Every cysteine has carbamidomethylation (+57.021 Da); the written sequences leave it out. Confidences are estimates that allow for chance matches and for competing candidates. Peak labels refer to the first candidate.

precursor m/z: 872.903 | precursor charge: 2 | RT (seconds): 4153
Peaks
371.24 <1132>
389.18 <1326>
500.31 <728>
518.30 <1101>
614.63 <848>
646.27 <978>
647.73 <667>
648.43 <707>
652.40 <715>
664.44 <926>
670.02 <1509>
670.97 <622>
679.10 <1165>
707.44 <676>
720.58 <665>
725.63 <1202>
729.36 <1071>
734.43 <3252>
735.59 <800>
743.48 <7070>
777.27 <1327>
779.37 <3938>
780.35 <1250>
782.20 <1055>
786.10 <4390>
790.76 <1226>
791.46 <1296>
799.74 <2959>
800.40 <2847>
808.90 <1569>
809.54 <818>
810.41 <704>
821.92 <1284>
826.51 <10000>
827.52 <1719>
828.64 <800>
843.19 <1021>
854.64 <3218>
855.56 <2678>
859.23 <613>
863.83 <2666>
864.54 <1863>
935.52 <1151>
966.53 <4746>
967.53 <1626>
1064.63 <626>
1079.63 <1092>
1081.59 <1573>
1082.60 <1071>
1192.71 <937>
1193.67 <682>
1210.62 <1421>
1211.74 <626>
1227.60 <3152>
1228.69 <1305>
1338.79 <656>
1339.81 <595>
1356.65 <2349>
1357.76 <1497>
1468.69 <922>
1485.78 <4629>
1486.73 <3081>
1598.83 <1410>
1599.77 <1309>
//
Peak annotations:
966.53 → y7
1081.59 → y8
1210.62 → y9
1338.79 → y10
664.44 → b5
779.37 → b6
935.52 → b7
1227.60 → b9
1356.65 → b10
679.10 → b10(2+)
1485.78 → b11
743.48 → b11(2+)
1598.83 → b12
371.24 → y3-18
500.31 → y4-18
1064.63 → y8-17
1192.71 → y9-18
389.18 → b3-18
646.27 → b5-18
1468.69 → b11-17
518.30 → y4 or b4-17
670.02 → y10(2+) or b10-18(2+)
863.83 → prec-18(2+)
780.35 → b6 M+1
967.53 → y7 M+1
1082.60 → y8 M+1
1211.74 → y9 M+1
1228.69 → b9 M+1
1339.81 → y10 M+1
1357.76 → b10 M+1
1486.73 → b11 M+1
1599.77 → b12 M+1
Peptide matches: {"(fo)-YSQKEDRYEEEIK": "fairly high, 90%"}
Molecular formula: C75H113N19O29 | Theoretical neutral mass: 1743.7952 Da | Backbone bonds with an ion: 9 of 12 | Residues the ladder does not order: Y1-Q3, Y8-E9

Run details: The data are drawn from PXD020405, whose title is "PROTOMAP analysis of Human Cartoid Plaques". The analysed material came from Homo sapiens. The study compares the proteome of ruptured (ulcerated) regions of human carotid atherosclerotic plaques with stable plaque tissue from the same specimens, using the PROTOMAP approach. Digestion enzyme: trypsin. Method used for fragmentation: CID. Fragment tolerance: 0.5 m/z.